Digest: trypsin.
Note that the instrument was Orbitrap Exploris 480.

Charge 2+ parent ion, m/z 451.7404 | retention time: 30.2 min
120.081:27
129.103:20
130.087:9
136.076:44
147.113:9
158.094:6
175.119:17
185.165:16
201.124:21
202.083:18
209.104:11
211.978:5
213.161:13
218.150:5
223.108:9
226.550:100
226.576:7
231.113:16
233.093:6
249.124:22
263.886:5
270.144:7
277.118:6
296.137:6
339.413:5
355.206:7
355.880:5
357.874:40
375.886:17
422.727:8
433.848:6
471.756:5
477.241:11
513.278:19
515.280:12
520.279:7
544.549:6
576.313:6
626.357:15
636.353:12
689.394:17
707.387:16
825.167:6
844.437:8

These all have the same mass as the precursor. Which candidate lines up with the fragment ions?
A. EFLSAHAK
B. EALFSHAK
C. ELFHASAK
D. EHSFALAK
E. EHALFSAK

The peptide is EFLSAHAK (A). Matched b and y ions: 7 for A, 3 for B, 3 for C, 2 for D and 2 for E.

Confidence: very strong, 99%
Assignments: 120.081 imm(F), 249.124 a2, 201.124 y2-NH3, 129.103 y1-H2O, 513.278 y5, 626.357 y6, 477.241 b4, 147.113 y1, 130.087 y1-NH3, 355.206 y3, 296.137 int(SAH), 277.118 b2, 218.150 y2